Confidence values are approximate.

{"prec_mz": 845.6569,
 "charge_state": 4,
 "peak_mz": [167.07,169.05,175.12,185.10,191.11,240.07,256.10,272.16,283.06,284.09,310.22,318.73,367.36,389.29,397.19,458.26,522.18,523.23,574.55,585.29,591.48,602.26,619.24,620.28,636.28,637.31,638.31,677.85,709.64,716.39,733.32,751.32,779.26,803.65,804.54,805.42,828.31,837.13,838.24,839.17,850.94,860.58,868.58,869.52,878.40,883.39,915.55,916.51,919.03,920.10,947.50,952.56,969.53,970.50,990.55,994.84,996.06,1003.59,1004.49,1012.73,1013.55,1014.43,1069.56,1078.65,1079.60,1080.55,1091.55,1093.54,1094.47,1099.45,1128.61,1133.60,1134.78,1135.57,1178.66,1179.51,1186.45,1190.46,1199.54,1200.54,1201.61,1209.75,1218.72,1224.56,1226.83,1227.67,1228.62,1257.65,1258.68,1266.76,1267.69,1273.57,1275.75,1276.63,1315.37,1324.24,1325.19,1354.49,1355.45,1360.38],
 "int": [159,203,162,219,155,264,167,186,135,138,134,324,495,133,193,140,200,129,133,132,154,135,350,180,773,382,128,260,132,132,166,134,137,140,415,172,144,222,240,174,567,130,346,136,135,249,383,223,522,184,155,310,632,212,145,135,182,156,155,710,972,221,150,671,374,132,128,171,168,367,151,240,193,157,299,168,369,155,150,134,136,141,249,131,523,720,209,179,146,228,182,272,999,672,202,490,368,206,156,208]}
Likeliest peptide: PAAPANNPPPPSLMSTTQSR(+10)PPWMNSGPSESR(+10)
Certainty: 99%
Mods: a heavy SILAC label on R20 and a heavy SILAC label on R32
Chemical formula: C131[13C]12H223N35[15N]8O47S2
Theoretical neutral mass: 3378.5988 Da
Share of listed intensity explained: 40%
Bonds covered: 18 of 31
Protein: Splicing factor 1 (SF1, Q15637)
Protein's organism: Homo sapiens
Precursor neutral mass: 3378.598 Da
Residues the ladder does not order: P1-A2, P4-N6, S12-L13, M14-S15, S19-R20, P22-G27, P28-E30
Peak identities: 1275.75 y23++, 636.28 b7, 1078.65 y19++, 969.53 y17++, 850.94 y23+++, 1226.83 y22++, 919.03 y16++, 1324.24 y24++, 804.54 y14++, 915.55 y25+++, 637.31 b7 13C, 619.24 b7-NH3, 868.58 y15++, 1178.66 y21++, 240.07 b3, 883.39 y24+++, 185.10 y1, 1354.49 y12, 169.05 b2, 522.18 b6, 272.16 y2, 620.28 b7-NH3 13C, 1257.65 y11, 1093.54 b12-H2O, 733.32 b8, 167.07 y1-H2O, 1355.45 y12 13C, 1258.68 y11 13C, 585.29 y5, 716.39 b8-NH3, 1224.56 b13

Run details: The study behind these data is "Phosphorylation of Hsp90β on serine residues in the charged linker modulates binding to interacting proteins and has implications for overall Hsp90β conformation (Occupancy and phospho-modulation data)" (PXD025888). Sampled organism(s): Homo sapiens. Measurements were performed with Orbitrap Fusion as the instrument. MS2 resolution: low (0.5 m/z tolerance).